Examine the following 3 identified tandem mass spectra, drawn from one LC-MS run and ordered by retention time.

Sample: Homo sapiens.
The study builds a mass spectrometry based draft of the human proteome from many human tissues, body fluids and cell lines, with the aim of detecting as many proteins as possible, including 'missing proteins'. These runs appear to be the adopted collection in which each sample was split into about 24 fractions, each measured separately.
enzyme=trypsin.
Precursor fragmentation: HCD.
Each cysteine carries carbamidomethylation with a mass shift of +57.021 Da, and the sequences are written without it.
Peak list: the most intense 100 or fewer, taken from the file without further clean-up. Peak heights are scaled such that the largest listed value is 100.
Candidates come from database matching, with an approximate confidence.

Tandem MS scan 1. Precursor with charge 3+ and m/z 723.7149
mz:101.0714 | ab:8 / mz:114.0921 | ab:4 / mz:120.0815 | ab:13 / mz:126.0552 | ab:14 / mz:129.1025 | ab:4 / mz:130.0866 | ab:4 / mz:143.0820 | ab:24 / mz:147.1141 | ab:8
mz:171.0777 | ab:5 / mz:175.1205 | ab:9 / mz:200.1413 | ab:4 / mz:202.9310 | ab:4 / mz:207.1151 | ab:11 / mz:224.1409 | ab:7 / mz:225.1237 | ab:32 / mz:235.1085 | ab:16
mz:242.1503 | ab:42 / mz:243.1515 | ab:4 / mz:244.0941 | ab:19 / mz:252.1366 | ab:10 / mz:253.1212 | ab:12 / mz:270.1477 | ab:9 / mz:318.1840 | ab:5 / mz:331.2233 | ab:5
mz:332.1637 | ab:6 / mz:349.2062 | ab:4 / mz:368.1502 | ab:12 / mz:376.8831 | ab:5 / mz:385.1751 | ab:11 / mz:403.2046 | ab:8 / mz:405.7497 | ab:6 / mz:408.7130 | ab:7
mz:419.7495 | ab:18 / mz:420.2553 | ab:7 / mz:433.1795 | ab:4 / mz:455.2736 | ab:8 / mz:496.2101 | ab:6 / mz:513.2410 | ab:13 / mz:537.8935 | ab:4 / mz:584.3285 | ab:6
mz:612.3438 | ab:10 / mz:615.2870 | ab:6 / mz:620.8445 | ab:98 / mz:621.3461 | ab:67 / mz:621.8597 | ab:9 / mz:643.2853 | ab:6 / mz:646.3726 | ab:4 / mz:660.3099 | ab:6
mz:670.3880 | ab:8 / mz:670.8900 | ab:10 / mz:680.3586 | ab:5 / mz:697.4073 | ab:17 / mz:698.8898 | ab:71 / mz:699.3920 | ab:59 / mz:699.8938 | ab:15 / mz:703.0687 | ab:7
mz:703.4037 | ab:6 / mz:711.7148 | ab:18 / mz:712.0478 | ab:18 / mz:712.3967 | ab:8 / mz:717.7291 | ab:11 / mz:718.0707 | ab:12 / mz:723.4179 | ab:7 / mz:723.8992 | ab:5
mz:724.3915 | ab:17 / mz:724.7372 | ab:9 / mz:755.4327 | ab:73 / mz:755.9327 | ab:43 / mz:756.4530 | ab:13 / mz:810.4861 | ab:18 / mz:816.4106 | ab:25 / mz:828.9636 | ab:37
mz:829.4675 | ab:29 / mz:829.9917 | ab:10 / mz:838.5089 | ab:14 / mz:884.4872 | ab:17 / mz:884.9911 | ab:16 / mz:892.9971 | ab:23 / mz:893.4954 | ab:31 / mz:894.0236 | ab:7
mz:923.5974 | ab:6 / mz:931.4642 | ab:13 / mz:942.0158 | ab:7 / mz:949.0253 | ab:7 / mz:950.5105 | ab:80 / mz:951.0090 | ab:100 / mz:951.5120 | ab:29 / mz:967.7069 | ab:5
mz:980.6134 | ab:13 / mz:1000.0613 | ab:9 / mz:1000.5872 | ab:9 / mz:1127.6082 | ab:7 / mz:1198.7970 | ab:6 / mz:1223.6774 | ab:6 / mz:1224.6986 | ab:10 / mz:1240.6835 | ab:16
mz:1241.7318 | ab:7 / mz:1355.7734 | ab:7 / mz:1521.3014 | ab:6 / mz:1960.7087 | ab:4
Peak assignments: 175.12 = y1, 331.22 = y2, 838.51 = y7, 419.75 = y7²⁺, 455.27 = y8²⁺, 1240.68 = y11, 620.84 = y11²⁺, 670.39 = y12²⁺, 698.89 = y13²⁺, 755.43 = y14²⁺, 828.96 = y15²⁺, 893.00 = y16²⁺, 950.51 = y17²⁺, 1000.06 = y18²⁺, 171.08 = b1, 270.15 = b2, 385.18 = b3, 513.24 = b4, 660.31 = b5, 1223.68 = y11-NH3, 612.34 = y11-NH3²⁺, 884.49 = y16-NH3²⁺, 942.02 = y17-NH3²⁺, 252.14 = b2-H2O, 253.12 = b2-NH3, 368.15 = b3-NH3, 496.21 = b4-NH3, 643.29 = b5-NH3, 143.08 = a1, 242.15 = a2, 717.73 = precursor-H2O³⁺, 207.12 = internal YA-CO, 235.11 = internal YA, 244.09 = internal DQ, 318.18 = internal FLG, 332.16 = internal PYA, 101.07 = imm. Q, 120.08 = imm. F, 243.15 = a2 isotope, 420.26 = y7²⁺ isotope, 621.35 = y11²⁺ isotope, 670.89 = y12²⁺ isotope, 699.39 = y13²⁺ isotope, 699.89 = y13²⁺ 2nd isotope, 755.93 = y14²⁺ isotope, 829.47 = y15²⁺ isotope, 884.99 = y16-NH3²⁺ isotope, 893.50 = y16²⁺ isotope, 951.01 = y17²⁺ isotope, 951.51 = y17²⁺ 2nd isotope
Rank 1: [Acetyl]-QVDQFLGVPYAAPPLAERR (confidence 90%)
PTMs: acetylation on the N-terminus | Calculated monoisotopic mass: 2168.1378 Da | Protein: Thyroglobulin (TG, P01266)

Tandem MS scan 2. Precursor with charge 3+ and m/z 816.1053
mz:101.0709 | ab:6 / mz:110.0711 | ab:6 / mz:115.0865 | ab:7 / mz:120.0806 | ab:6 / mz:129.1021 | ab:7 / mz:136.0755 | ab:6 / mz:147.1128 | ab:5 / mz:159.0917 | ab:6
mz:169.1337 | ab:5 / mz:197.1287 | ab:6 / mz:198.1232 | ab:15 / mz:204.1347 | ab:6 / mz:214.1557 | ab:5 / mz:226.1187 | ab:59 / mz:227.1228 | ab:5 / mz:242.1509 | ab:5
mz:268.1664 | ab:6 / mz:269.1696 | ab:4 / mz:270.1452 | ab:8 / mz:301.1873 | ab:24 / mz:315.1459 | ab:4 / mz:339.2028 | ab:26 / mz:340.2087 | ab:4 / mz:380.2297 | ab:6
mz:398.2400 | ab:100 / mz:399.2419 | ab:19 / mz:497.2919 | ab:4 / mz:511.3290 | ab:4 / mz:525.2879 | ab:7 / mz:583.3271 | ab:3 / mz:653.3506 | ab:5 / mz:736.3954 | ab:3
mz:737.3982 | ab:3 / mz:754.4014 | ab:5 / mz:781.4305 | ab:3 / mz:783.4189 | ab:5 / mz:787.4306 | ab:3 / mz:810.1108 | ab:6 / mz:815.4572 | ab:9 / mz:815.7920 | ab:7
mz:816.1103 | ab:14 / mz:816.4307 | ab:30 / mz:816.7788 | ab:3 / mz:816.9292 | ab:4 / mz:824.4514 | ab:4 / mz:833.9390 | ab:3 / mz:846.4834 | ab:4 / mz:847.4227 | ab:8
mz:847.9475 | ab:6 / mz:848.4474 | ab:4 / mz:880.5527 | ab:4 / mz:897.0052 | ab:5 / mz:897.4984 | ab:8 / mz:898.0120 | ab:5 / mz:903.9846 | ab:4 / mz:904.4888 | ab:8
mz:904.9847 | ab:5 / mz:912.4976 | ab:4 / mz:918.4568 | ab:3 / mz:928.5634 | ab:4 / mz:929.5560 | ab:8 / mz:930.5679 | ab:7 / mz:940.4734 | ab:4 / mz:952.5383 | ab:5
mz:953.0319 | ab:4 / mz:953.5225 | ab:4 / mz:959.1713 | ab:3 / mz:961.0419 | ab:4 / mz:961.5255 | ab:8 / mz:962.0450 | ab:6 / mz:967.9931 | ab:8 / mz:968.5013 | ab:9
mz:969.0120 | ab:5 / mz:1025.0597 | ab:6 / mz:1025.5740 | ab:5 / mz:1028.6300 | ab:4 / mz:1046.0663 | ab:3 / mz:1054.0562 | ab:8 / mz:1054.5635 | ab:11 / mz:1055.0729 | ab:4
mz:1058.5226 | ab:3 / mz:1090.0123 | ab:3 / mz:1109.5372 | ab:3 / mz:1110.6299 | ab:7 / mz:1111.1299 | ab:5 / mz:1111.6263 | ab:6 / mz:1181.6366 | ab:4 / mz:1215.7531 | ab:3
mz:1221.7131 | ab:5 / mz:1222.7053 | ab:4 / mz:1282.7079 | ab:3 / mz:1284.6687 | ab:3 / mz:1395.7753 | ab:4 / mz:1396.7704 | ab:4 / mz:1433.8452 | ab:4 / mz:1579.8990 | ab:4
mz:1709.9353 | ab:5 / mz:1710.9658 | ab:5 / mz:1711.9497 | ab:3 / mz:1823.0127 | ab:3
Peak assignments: 147.11 = y1, 204.13 = y2, 301.19 = y3, 398.24 = y4, 511.33 = y5, 897.01 = y16²⁺, 1054.06 = y18²⁺, 783.42 = y20³⁺, 226.12 = b2, 339.20 = b3, 525.29 = b4, 653.35 = b5, 754.40 = b6, 847.42 = b14²⁺, 903.98 = b15²⁺, 967.99 = b16²⁺, 129.10 = y1-H2O, 380.23 = y4-H2O, 198.12 = a2, 810.11 = precursor-NH3³⁺, 214.16 = internal QL-CO, 242.15 = internal QL, 315.15 = internal WQ, 101.07 = imm. Q, 110.07 = imm. H, 120.08 = imm. F, 159.09 = imm. W, 227.12 = b2 isotope, 340.21 = b3 isotope, 399.24 = y4 isotope, 904.49 = b15²⁺ isotope, 904.98 = b15²⁺ 2nd isotope, 968.50 = b16²⁺ isotope, 1054.56 = y18²⁺ isotope, 1055.07 = y18²⁺ 2nd isotope
Rank 1: PQLWQTIQTQGHFQLQLPPGK picked at isotope +1 (confidence 85%) / anything else (confidence 15%)
PTMs: none | Calculated monoisotopic mass: 2444.2965 Da | Protein: Thyroglobulin (TG, P01266)

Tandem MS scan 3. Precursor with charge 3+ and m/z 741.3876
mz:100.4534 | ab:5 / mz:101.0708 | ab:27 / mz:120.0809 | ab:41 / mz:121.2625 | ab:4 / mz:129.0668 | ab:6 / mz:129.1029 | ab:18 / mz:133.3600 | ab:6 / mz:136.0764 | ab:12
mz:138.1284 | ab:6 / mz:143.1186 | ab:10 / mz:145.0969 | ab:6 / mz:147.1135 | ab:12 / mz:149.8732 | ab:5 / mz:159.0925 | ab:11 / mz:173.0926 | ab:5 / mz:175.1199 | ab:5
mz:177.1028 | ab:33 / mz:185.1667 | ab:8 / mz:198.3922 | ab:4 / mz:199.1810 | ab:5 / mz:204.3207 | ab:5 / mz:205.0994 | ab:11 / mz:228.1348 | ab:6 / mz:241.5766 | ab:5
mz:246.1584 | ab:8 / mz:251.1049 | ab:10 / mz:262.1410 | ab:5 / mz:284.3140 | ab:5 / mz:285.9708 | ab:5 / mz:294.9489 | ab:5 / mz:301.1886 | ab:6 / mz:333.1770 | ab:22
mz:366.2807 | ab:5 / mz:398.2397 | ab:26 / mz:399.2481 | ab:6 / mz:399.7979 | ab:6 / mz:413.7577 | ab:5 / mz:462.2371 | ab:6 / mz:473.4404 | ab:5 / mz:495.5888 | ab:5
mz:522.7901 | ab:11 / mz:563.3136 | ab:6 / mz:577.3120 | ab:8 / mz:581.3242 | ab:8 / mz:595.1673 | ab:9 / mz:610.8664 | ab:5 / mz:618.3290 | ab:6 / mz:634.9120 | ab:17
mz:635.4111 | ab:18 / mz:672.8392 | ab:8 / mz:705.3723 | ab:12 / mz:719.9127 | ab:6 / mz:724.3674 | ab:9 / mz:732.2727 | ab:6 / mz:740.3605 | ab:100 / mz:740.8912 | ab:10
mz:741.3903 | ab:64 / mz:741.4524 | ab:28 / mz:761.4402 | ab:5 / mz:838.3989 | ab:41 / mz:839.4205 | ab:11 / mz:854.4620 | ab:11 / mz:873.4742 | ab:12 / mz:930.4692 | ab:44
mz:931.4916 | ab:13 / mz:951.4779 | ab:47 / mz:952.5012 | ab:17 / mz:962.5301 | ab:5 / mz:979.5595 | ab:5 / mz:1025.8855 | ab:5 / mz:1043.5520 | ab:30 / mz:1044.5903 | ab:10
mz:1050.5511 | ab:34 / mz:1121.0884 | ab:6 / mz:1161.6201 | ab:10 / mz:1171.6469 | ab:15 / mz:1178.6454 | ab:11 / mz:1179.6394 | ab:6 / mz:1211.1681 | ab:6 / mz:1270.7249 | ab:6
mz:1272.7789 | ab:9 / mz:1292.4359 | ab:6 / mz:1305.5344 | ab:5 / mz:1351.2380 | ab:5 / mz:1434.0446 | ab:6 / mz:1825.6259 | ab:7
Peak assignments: 147.11 = y1, 262.14 = y2, 333.18 = y3, 724.37 = y6, 838.40 = y7, 951.48 = y8, 1050.55 = y9, 205.10 = b2, 618.33 = b6, 705.37 = b7, 930.47 = b10, 1043.55 = b11, 129.10 = y1-H2O, 577.31 = b12-H2O²⁺, 177.10 = a2, 398.24 = internal GLQV, 101.07 = imm. Q, 120.08 = imm. F, 136.08 = imm. Y
Rank 1: GFGDLKSPAGLQVLNDYLADK picked at isotope +1 (confidence 90%)
PTMs: none | Calculated monoisotopic mass: 2220.1426 Da | Protein: Elongation factor 1-beta (EEF1B2, P24534)